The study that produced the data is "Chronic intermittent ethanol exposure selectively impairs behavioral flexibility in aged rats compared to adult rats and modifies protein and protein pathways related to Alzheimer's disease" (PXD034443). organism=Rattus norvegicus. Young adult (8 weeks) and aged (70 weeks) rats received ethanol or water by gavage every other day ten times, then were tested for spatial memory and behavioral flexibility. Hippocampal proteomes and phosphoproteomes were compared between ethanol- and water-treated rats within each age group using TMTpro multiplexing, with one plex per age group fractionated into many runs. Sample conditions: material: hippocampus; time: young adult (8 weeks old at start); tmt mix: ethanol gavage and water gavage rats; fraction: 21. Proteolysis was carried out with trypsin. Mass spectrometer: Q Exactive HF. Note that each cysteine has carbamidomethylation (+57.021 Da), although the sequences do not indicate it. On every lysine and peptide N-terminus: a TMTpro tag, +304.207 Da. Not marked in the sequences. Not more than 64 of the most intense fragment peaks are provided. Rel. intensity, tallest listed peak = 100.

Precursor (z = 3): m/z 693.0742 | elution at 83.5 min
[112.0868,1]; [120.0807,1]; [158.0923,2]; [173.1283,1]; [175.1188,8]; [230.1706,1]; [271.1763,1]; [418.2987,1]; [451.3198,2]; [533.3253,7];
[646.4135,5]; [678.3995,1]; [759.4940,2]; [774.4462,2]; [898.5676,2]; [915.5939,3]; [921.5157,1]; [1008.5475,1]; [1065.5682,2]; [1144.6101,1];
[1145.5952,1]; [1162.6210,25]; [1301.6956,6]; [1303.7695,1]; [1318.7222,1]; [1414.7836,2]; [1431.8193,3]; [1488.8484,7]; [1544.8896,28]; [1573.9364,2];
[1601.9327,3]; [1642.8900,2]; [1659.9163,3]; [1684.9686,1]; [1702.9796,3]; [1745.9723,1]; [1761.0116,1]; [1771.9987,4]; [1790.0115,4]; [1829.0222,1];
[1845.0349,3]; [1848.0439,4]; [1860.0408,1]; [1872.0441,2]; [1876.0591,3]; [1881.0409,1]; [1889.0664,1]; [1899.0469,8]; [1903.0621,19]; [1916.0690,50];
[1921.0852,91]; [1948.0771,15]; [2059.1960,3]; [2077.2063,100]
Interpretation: LDLIRPGSFQGLTSLR
Probability correct: 99%
Also possible: none found
Formula: C87[13C]7H158N24[15N]2O26; Monoisotopic mass: 2076.2016 Da; Matched intensity: 53%; Cleavages seen: 15 of 15; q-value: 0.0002; Measured neutral mass: 2076.201 Da
Fragment assignments: 112.0868: immonium R-NH3, 120.0807: immonium F, 158.0923: y1-NH3+, 175.1188: y1+, 271.1763: y2-NH3+, 418.2987: b1+, 533.3253: b2+, 646.4135: b3+, 759.4940: b4+, 774.4462: y7+, 898.5676: b5-NH3+, 915.5939: b5+, 921.5157: y8+, 1008.5475: y9+, 1065.5682: y10+, 1144.6101: y11-H2O+, 1145.5952: y11-NH3+, 1162.6210: y11+, 1301.6956: y12-NH3+, 1303.7695: b9+, 1318.7222: y12+, 1431.8193: b10+, 1488.8484: b11+, 1544.8896: y14+, 1573.9364: a12+, 1601.9327: b12+, 1642.8900: y15-NH3+, 1659.9163: y15+, 1684.9686: b13-H2O+, 1702.9796: b13+, 1771.9987: b14-H2O+, 1790.0115: b14+, 2077.2063: parent+